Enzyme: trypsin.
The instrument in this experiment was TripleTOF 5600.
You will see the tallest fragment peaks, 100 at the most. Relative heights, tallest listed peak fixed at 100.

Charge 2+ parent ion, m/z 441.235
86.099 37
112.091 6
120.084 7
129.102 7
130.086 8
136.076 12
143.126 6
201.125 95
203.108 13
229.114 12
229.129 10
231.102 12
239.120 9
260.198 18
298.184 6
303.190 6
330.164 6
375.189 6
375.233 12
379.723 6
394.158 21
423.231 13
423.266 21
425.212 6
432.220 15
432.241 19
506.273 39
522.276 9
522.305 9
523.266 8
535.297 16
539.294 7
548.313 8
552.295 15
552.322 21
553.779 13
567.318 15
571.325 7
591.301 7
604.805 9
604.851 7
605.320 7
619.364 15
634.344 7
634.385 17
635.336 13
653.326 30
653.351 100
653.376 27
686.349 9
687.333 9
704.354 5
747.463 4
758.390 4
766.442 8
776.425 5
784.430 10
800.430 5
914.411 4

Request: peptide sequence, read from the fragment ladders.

A neutral mass of 880.455 Da follows from the precursor at m/z 441.235 with charge 2+.

Start at 19.018 (water plus a proton) and follow the y series from the C-terminus:
y2 260.198: +241.180 = a mass that would fit K + L/I
y3 423.266: +163.068 = Y
y4 552.295: +129.029 = E
y5 653.351: +101.056 = T
y6 766.442: +113.091 = L/I
What remains between the final y ion and the whole peptide (MH+)? 115.02 = D

b ions in order from the N-terminus, measured from a proton (1.007):
b2 229.114: +228.107 = a mass that would fit D + L/I, or E + V, or M + P
b3 330.164: +101.050 = T

Reading, N- to C-terminus: DLTEY{241.180} (unresolved stretches are given as masses). Any L could be I.

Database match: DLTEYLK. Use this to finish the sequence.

241.180 Da is LK, whose residues add up to 241.179.
Calculated mass 880.454 Da; observed 880.455 Da.

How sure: 98%
What each peak is: 86.099 imm L/I, 129.102 y1-H2O, 130.086 y1-NH3, 136.076 imm Y, 201.125 a2, 229.114 b2, 260.198 y2, 330.164 b3, 394.158 int TEY, 423.266 y3, 432.220 precursor-H2O^2, 552.295 y4, 635.336 y5-H2O, 653.351 y5, 766.442 y6